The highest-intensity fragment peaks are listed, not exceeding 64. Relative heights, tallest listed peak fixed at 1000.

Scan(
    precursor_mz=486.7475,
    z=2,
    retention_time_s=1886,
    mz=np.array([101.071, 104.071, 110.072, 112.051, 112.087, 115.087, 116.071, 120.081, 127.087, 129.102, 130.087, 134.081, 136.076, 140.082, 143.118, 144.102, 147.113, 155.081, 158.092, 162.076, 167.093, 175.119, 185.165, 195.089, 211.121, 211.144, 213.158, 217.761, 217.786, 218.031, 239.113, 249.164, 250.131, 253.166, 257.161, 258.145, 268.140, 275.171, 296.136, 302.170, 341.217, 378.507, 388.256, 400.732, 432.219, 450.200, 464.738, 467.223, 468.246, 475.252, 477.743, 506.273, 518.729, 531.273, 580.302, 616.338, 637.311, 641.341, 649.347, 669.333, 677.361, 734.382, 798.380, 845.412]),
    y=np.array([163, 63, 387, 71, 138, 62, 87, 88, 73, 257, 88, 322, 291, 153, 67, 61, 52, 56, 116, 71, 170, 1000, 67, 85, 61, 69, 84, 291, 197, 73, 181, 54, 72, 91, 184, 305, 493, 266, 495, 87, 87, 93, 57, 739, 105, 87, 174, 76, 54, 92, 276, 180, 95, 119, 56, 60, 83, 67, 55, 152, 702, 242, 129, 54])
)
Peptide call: H(+57.02)TPLYER
Estimated probability: 0.75
Other candidates: (+57.02)-HTPLYER (confidence 0.15)
Neutral mass: 971.480 Da
Marked peaks for the leading candidate:
ion	m/z
y1+	175.12
y3+	467.22
y4+	580.30
y5+	677.36
b2+	296.14
b4+	506.27
b5+	669.33
b6+	798.38
y1-NH3+	158.09
y3-NH3+	450.20
a1+	167.09
a2+	268.14
a5+	641.34
prec-H2O++	477.74
int PL	211.14
int TPLY	475.25
imm(H)	110.07
imm(R-NH3)	112.09
imm(Y)	136.08

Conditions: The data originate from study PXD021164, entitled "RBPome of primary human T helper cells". Derived from Homo sapiens. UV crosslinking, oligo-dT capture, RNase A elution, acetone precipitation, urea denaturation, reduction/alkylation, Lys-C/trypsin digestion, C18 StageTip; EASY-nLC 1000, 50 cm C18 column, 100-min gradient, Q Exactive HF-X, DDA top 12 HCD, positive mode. Conditions of this sample: material: CD4+ T helper cells (TH0 culture); treatment: UV crosslinking; extract: oligo-dT RNA interactome capture eluate, RNase treated. Proteolysis was carried out with trypsin. Fragment ions were generated by HCD.